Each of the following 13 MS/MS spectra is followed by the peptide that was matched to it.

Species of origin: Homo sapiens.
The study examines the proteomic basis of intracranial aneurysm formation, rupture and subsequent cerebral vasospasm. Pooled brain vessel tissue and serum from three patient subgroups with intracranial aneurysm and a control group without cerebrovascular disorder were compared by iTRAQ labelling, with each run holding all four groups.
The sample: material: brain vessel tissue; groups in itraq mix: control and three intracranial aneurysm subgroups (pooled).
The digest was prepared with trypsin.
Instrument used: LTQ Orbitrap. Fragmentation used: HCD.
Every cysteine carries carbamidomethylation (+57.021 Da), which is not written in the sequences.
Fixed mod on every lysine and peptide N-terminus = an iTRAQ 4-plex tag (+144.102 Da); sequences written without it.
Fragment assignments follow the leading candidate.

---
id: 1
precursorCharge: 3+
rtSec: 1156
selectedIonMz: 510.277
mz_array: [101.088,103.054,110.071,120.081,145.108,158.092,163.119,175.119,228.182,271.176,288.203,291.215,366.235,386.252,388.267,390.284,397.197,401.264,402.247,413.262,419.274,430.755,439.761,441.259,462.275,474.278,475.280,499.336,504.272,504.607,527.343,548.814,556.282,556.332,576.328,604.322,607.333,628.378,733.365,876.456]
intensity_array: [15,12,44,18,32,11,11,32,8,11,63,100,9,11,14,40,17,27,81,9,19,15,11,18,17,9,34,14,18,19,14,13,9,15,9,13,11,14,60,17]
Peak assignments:
y1 +K: 291.215
y2 +Q: 419.274
y3 +H: 556.332
b2 +LQ: 386.252
b3 +L: 499.336
b4 +E: 628.378
y2-H2O: 401.264
y2-NH3: 402.247
p-H2O^3: 504.272
p-NH3^3: 504.607
immonium H: 110.071
intact tag: 145.108
Proposed sequence: LQLEETDHQK
Probability correct: 99%

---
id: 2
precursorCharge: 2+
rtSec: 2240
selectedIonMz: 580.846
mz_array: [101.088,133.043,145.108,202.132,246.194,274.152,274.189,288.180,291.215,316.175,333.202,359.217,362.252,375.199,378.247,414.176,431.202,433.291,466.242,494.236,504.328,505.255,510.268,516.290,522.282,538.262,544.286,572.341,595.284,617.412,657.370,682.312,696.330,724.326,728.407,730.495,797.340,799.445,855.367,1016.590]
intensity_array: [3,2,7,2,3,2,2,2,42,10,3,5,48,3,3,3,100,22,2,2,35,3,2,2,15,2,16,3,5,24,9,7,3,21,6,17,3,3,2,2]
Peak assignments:
y1 +K: 291.215
y2 +A: 362.252
y3 +A: 433.291
y4 +A: 504.328
y5 +I: 617.412
y6 +I: 730.495
b1 +G: 202.132
b2 +N: 316.175
b3 +D: 431.202
b4 +I: 544.286
b5 +I: 657.370
b6 +A: 728.407
b7 +A: 799.445
y1-NH3: 274.189
b3-NH3: 414.176
a2: 288.180
a4: 516.290
p-NH3^2: 572.341
intact tag: 145.108
Proposed sequence: GNDIIAAAK
Probability correct: 99%

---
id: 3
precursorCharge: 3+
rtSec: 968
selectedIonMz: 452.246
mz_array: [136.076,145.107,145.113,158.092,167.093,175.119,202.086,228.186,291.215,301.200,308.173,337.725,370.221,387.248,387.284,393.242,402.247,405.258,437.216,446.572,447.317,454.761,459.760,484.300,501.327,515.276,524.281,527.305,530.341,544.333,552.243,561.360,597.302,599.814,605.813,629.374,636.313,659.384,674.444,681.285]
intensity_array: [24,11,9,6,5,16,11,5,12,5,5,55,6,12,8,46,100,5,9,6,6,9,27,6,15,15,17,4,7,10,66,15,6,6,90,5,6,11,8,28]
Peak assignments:
y1 +R: 175.119
y2 +K: 447.317
y3 +N: 561.360
y4 +I: 674.444
y4^2: 337.725
y5^2 +E: 402.247
y6^2 +D: 459.760
y7^2 +E: 524.281
b1 +Y: 308.173
b2 +E: 437.216
b3 +D: 552.243
b4 +E: 681.285
y1-NH3: 158.092
y3-NH3: 544.333
y5-H2O^2: 393.242
y7-H2O^2: 515.276
p-NH3^3: 446.572
internal-NK: 387.248
internal-EINK: 629.374
immonium Y: 136.076
Proposed sequence: YEDEINKR
Probability correct: 99%

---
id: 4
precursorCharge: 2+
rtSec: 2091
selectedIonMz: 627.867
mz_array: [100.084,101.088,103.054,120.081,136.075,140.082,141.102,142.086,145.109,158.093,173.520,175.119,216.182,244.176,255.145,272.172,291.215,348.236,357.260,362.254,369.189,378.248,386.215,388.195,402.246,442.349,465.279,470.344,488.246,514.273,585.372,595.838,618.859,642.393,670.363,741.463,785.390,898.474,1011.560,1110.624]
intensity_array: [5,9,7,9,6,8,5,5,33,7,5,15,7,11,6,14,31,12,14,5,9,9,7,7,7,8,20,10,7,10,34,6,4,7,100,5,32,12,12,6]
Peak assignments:
y1 +R: 175.119
y2 +P: 272.172
y3 +N: 386.215
y4 +Q: 514.273
y6 +GV: 670.363
y7 +D: 785.390
y8 +L: 898.474
y9 +L: 1011.560
b1 +V: 244.176
b2 +L: 357.260
b3 +L: 470.344
b4 +D: 585.372
b5 +G: 642.393
b6 +V: 741.463
y1-NH3: 158.093
y2-NH3: 255.145
y3-NH3: 369.189
a1: 216.182
a3: 442.349
p-H2O^2: 618.859
intact tag: 145.109
Proposed sequence: VLLDGVQNPR
Probability correct: 99%

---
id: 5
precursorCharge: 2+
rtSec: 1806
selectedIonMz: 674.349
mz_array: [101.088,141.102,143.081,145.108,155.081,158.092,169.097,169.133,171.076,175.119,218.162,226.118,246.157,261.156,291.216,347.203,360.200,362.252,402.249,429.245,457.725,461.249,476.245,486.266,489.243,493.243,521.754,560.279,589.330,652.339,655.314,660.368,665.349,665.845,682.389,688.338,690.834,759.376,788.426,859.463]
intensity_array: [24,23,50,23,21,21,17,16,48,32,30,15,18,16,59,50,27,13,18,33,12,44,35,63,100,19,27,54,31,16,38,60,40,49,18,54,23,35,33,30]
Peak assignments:
y1 +R: 175.119
y3 +TA: 347.203
y4 +E: 476.245
y5 +I: 589.330
y6 +A: 660.368
y7 +Q: 788.426
y8 +A: 859.463
b1 +T: 246.157
b2 +N: 360.200
b3 +E: 489.243
b4 +A: 560.279
b5 +Q: 688.338
b6 +A: 759.376
y1-NH3: 158.092
a1: 218.162
a3: 461.249
p-H2O^2: 665.349
p-NH3^2: 665.845
intact tag: 145.108
Proposed sequence: TNEAQAIETAR
Probability correct: 99%

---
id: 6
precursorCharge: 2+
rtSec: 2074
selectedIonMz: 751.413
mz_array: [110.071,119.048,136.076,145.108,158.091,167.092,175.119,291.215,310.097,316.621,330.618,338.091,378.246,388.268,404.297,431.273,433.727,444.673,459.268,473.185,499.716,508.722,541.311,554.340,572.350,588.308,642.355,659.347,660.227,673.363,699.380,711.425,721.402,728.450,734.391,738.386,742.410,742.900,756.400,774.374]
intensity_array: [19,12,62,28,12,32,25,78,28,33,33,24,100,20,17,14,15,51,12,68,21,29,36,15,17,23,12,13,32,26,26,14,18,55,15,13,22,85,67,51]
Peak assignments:
y1 +R: 175.119
y6: 728.450
b3 +QSV: 459.268
b4 +E: 588.308
b5 +A: 659.347
b6 +D: 774.374
y1-NH3: 158.091
y6-NH3: 711.425
a3: 431.273
p-H2O^2: 742.410
p-NH3^2: 742.900
intact tag: 145.108
Proposed sequence: QSVEADINGLRR
Probability correct: 90%

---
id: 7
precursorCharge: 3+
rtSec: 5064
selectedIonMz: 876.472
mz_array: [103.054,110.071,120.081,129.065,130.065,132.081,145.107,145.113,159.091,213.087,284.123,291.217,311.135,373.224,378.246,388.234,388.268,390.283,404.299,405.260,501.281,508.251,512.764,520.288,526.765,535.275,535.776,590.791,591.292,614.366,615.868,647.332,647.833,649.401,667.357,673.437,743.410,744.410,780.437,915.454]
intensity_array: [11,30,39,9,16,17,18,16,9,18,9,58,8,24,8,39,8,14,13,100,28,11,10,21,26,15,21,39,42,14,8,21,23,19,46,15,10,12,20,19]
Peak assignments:
y1 +K: 291.217
y2 +N: 405.260
y3 +D: 520.288
y4 +F: 667.357
y5 +I: 780.437
b2 +ID: 373.224
b3 +Q: 501.281
b4 +L: 614.366
b5 +E: 743.410
b7 +GD: 915.454
b8^2 +H: 526.765
b9^2 +Q: 590.791
b10^2 +L: 647.332
y2-NH3: 388.234
immonium H: 110.071
immonium F: 120.081
b9^2 13C: 591.292
b10^2 13C: 647.833
Proposed sequence: IDQLEGDHQLIQEALIFDNK
Probability correct: 99%

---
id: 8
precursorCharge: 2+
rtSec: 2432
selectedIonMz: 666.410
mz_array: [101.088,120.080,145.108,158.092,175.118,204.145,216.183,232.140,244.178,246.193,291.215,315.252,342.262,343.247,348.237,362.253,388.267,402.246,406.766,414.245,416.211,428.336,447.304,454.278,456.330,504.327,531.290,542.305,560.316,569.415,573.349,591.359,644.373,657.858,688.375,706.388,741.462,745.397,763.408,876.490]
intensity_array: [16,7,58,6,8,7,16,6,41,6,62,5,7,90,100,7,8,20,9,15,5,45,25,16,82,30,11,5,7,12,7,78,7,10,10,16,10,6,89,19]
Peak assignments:
y1 +K: 291.215
y2 +G: 348.237
y3 +V: 447.304
y4 +G: 504.327
y5 +S: 591.359
y6 +D: 706.388
y7 +G: 763.408
y8 +I: 876.490
b1 +V: 244.178
b2 +V: 343.247
b3 +L: 456.330
b4 +I: 569.415
b6 +GD: 741.462
y5-H2O: 573.349
y6-H2O: 688.375
y7-H2O: 745.397
a1: 216.183
a2: 315.252
a3: 428.336
intact tag: 145.108
Proposed sequence: VVLIGDSGVGK
Probability correct: 99%

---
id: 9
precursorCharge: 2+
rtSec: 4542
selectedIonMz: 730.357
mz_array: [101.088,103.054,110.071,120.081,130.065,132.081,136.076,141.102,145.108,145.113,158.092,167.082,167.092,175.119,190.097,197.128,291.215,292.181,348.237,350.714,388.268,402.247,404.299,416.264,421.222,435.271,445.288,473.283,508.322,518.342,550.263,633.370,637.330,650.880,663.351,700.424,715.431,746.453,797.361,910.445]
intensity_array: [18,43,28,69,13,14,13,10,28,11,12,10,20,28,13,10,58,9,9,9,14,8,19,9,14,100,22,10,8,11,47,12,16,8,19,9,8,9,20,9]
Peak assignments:
y1 +R: 175.119
y3 +LF: 435.271
y5 +SD: 637.330
y6 +C: 797.361
y7 +L: 910.445
b1 +F: 292.181
b2 +E: 421.222
b3 +E: 550.263
b4 +L: 663.351
y1-NH3: 158.092
immonium F: 120.081
intact tag: 145.108
Proposed sequence: FEELCSDLFR
Probability correct: 99%

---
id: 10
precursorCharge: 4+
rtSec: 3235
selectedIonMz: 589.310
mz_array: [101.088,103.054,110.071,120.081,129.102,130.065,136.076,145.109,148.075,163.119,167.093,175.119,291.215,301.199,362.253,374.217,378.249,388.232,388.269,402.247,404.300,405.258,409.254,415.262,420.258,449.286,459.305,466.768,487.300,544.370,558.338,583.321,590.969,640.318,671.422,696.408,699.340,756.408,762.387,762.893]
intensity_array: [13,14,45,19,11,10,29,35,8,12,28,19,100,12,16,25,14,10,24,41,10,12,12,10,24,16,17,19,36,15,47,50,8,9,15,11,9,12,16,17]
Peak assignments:
y1 +K: 291.215
y2 +E: 420.258
y3 +Y: 583.321
y4 +I: 696.408
y6^2 +VH: 466.768
y11^2: 762.387
b2 +TQ: 374.217
b3 +I: 487.300
b4 +A: 558.338
b5 +I: 671.422
y2-H2O: 402.247
a3: 459.305
immonium H: 110.071
immonium Y: 136.076
intact tag: 145.109
y11^2 13C: 762.893
Proposed sequence: TQIAICPNNHEVHIYEK
Probability correct: 99%

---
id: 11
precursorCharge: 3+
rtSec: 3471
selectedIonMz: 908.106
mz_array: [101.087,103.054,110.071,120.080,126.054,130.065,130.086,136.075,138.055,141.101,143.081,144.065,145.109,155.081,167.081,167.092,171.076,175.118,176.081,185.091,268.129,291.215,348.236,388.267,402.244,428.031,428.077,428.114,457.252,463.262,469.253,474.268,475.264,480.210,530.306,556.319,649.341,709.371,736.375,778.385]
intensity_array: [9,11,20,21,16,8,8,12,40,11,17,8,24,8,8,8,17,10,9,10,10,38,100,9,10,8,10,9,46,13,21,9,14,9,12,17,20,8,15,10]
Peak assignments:
y1 +K: 291.215
y2 +G: 348.236
y3 +D: 463.262
y4 +W: 649.341
y5 +E: 778.385
b3 +TQT: 475.264
b3-H2O: 457.252
b4-H2O: 556.319
immonium H: 110.071
immonium F: 120.080
intact tag: 145.109
Proposed sequence: TQTVCNFTDGALVQHQEWDGK
Probability correct: 90%

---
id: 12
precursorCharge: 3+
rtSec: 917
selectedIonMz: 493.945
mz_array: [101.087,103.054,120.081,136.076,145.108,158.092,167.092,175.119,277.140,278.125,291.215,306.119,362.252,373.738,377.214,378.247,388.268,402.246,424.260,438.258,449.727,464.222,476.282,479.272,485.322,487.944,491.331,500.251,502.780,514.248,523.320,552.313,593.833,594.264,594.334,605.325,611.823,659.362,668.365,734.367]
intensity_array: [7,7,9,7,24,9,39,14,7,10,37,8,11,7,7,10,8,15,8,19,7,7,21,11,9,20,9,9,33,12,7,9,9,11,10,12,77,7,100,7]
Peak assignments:
y1 +R: 175.119
y3 +TT: 377.214
y4 +V: 476.282
y5 +E: 605.325
y6 +E: 734.367
y9^2 +SEK: 611.823
b4^2: 373.738
b5^2 +E: 438.258
b6^2 +E: 502.780
b7^2 +V: 552.313
y1-NH3: 158.092
b8-H2O^2: 593.833
p-H2O^3: 487.944
intact tag: 145.108
b8-H2O^2 13C: 594.334
Proposed sequence: ISEKEEVTTR
Probability correct: 99%

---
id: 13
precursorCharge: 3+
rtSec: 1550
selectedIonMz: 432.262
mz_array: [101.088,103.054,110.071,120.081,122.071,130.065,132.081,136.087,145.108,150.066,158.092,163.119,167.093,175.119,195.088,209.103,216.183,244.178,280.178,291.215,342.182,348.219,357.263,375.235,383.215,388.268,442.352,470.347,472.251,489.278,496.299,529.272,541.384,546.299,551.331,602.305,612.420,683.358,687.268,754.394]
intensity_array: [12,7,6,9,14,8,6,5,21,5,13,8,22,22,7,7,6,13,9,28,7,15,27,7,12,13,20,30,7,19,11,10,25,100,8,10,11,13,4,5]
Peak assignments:
y1 +R: 175.119
y3 +SL: 375.235
y4 +N: 489.278
y5 +G: 546.299
y6 +H: 683.358
y6^2: 342.182
y7 +A: 754.394
b1 +V: 244.178
b2 +L: 357.263
b3 +I: 470.347
b4 +A: 541.384
b5 +A: 612.420
y1-NH3: 158.092
y4-NH3: 472.251
y5-NH3: 529.272
a1: 216.183
a3: 442.352
internal-HG-CO: 167.093
internal-HG: 195.088
internal-AH: 209.103
immonium H: 110.071
intact tag: 145.108
Proposed sequence: VLIAAHGNSLR
Probability correct: 99%